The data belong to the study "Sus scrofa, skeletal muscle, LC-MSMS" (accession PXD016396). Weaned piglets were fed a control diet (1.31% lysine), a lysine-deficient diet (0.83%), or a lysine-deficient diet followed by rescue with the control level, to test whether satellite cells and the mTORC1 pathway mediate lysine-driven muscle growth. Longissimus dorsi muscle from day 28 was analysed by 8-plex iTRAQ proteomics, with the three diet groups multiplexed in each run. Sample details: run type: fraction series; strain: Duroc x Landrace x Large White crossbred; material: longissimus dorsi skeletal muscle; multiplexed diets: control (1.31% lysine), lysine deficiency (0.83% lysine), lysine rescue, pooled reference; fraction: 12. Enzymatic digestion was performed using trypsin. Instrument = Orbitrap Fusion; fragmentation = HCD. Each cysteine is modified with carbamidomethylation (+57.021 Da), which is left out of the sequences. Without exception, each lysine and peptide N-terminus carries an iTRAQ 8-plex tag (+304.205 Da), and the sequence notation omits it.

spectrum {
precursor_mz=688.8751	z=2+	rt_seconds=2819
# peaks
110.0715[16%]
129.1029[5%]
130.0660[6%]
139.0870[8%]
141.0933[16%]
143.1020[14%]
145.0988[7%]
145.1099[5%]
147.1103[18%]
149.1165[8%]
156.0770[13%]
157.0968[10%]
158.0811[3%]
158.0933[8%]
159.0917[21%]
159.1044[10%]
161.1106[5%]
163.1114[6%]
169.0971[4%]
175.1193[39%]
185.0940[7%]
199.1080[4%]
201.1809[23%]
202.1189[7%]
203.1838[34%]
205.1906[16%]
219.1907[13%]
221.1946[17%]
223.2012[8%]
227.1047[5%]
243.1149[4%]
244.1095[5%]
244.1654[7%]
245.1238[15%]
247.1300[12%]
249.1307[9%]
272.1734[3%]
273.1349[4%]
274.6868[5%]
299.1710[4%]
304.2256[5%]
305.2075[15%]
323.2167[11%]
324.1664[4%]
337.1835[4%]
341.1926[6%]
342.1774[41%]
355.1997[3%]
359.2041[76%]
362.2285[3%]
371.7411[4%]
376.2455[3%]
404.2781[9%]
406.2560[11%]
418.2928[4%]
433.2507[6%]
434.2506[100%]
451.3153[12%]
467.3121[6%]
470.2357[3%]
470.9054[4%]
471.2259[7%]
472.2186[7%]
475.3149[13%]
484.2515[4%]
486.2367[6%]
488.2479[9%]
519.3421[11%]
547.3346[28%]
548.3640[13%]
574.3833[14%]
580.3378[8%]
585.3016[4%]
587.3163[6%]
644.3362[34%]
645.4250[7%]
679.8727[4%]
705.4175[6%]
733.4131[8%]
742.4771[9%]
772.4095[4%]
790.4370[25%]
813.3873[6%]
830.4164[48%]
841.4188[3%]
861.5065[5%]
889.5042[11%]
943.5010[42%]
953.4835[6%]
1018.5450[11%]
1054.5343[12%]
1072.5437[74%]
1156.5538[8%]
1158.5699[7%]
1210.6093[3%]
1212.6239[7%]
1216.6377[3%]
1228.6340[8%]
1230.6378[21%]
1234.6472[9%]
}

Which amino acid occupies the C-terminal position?
Arginine [R].

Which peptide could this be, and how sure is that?
EIWGVEPSR (prob. 99%)

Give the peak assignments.
129.1029 -> internal-GV-CO | 157.0968 -> internal-GV | 158.0933 -> y1-NH3 | 159.0917 -> imm(W) | 175.1193 -> y1 | 185.0940 -> internal-PS | 199.1080 -> internal-EP-CO | 227.1047 -> internal-EP | 244.1095 -> internal-WG | 245.1238 -> y2-NH3 | 341.1926 -> y3-H2O | 342.1774 -> y3-NH3 | 359.2041 -> y3 | 406.2560 -> a1 | 434.2506 -> b1 | 470.2357 -> y4-H2O | 471.2259 -> y4-NH3 | 472.2186 -> internal-WGVE | 488.2479 -> y4 | 519.3421 -> a2 | 547.3346 -> b2 | 587.3163 -> y5 | 644.3362 -> y6 | 679.8727 -> precursor-H2O++ | 705.4175 -> a3 | 733.4131 -> b3 | 790.4370 -> b4 | 813.3873 -> y7-NH3 | 830.4164 -> y7 | 889.5042 -> b5 | 943.5010 -> y8 | 1018.5450 -> b6

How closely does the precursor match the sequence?
Calc. m/z 688.8774, error -3.4 ppm.

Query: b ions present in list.
b1, b2, b3, b4, b5 and b6.